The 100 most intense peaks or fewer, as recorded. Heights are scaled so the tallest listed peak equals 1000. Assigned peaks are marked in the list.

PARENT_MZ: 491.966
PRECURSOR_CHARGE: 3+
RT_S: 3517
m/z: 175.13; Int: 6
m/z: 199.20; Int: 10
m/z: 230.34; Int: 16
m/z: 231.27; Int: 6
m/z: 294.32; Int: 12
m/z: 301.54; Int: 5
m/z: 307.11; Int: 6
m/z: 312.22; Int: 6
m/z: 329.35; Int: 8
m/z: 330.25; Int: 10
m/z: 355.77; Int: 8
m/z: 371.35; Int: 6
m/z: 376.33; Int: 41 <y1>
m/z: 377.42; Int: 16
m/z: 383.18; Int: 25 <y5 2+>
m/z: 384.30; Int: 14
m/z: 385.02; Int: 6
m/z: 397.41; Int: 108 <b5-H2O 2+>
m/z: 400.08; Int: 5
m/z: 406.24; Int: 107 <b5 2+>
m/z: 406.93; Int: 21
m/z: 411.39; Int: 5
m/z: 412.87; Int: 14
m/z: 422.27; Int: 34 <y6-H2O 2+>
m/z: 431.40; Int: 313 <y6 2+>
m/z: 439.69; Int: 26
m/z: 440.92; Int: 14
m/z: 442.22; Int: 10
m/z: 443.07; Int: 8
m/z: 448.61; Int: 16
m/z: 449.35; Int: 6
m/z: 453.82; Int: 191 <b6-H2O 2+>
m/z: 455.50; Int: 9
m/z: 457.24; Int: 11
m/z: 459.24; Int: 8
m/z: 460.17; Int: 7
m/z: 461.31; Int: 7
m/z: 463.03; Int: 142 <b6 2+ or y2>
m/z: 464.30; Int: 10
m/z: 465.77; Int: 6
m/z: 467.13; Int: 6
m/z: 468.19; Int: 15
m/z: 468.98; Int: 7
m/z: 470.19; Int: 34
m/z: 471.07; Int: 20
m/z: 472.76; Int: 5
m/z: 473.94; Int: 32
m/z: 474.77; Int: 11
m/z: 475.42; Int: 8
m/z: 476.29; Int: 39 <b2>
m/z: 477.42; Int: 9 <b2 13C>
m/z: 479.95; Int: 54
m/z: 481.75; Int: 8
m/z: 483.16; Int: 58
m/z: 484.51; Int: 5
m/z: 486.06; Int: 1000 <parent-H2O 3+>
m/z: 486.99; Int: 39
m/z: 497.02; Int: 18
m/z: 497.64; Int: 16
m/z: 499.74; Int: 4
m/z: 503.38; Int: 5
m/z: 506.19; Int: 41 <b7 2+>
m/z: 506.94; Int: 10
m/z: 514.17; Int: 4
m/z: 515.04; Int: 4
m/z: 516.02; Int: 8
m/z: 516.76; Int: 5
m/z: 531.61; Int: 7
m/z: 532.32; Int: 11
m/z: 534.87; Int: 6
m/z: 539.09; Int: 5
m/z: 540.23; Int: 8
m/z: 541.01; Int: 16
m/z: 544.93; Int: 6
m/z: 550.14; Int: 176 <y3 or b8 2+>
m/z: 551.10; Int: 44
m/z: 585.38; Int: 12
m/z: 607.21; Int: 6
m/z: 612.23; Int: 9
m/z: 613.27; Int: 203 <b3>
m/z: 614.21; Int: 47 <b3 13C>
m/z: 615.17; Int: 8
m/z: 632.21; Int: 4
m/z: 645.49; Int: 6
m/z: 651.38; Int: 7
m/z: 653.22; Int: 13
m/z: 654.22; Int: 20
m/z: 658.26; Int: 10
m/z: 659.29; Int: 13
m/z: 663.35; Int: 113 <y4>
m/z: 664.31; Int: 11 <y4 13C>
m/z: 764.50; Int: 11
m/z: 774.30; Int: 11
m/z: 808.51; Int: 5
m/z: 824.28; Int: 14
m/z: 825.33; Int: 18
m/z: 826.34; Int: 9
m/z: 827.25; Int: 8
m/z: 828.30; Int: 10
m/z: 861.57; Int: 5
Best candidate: [TMT6plex]-FVHPTLSSK[TMT6plex] (0.99)
Explained intensity: 72%; Backbone bonds with an ion: 6 of 8; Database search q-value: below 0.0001; Protein's organism: Mus musculus; Order taken from the database: F1-V2, L6-S7

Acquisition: Sample origin: Mus musculus. Proteolytic enzyme: trypsin. Peptides were fragmented with CID. The fragment scans are low resolution (about ±0.5 m/z).